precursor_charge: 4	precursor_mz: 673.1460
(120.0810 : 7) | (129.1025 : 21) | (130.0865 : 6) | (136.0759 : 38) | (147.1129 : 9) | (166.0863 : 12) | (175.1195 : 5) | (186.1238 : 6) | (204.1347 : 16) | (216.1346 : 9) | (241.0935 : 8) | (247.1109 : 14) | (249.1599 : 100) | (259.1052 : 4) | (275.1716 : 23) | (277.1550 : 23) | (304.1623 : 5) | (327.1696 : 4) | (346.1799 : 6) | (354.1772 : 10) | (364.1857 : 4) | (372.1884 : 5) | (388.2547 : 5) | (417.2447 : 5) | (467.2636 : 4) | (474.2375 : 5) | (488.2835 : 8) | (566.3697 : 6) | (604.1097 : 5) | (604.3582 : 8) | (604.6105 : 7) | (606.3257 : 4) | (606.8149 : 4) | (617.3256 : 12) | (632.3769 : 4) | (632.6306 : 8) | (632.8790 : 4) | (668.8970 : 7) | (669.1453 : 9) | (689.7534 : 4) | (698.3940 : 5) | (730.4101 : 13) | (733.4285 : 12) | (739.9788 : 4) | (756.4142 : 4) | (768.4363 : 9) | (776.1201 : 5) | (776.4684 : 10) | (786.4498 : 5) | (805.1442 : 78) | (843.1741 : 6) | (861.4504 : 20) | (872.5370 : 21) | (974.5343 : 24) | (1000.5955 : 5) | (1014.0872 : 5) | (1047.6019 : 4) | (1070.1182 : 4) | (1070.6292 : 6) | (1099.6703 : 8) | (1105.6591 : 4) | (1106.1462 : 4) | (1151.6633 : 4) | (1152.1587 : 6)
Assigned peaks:
120.08,imm. F
129.10,y1-H2O+
130.09,y1-NH3+
136.08,imm. Y
147.11,y1+
186.12,y2-H2O+
204.13,y2+
216.13,int(SK)
249.16,a2+
275.17,y3+
277.16,b2+
346.18,b3-H2O+
364.19,b3+
388.25,y4+
604.11,y22++++
604.36,y22++++ iso1
604.61,y22++++ iso2
606.33,b10++
632.38,y23++++
632.63,y23++++ iso1
632.88,y23++++ iso2
668.90,p-NH3++++
669.15,p-NH3++++ iso1
689.75,y19+++
730.41,b19+++
733.43,y20+++
739.98,y14++
776.12,y21+++
805.14,y22+++
1151.66,b20++
1152.16,b20++ iso1
Sequences that fit:
* YISKMFLRGDSVIVVLRNPLIAGK [90%]
PTMs: none | Molecular formula: C124H209N33O31S | Error: +1.3 ppm | Matched intensity: 64% | Bond coverage: 11 of 23 | Protein match: Small nuclear ribonucleoprotein Sm D2 (SNRPD2, P62316) | Protein's organism: Homo sapiens | Neutral mass: 2688.555 Da | Order taken from the database: F6-D10, S11-P19

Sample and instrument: Sample species: Homo sapiens. Digested with trypsin. Fragmentation: HCD.